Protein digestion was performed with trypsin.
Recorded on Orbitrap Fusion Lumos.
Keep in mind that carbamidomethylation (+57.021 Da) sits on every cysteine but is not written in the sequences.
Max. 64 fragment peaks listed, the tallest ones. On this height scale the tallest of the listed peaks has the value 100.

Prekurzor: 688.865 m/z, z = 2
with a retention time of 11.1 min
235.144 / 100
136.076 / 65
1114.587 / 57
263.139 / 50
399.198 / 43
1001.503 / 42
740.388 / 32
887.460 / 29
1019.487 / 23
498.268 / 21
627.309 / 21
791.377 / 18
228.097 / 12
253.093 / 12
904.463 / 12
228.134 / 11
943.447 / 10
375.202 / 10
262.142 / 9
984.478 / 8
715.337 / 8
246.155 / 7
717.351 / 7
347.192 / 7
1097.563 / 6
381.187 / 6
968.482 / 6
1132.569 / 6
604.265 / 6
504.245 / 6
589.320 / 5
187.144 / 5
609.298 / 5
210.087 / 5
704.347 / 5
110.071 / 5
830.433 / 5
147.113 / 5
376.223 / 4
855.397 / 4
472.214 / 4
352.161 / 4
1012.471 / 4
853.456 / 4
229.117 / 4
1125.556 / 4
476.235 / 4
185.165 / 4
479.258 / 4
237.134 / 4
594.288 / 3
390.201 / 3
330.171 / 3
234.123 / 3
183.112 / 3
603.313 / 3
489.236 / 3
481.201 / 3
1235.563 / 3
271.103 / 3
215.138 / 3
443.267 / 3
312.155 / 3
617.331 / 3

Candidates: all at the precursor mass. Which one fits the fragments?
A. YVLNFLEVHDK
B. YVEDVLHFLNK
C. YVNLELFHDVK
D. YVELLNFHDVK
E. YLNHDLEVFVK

Option: A; peptide: YVLNFLEVHDK.

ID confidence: 99%
Peaks accounted for: 147.113 = y1 | 262.142 = y2 | 399.198 = y3 | 498.268 = y4 | 627.309 = y5 | 740.388 = y6 | 887.460 = y7 | 1001.503 = y8 | 1114.587 = y9 | 263.139 = b2 | 376.223 = b3 | 381.187 = y3-H2O | 609.298 = y5-H2O | 984.478 = y8-NH3 | 235.144 = a2 | 228.134 = int LN | 229.117 = int EV | 237.134 = int VH | 253.093 = int HD | 352.161 = int VHD | 375.202 = int LNF | 390.201 = int FLE | 479.258 = int LEVH | 481.201 = int EVHD | 504.245 = int NFLE | 110.071 = imm(H) | 136.076 = imm(Y)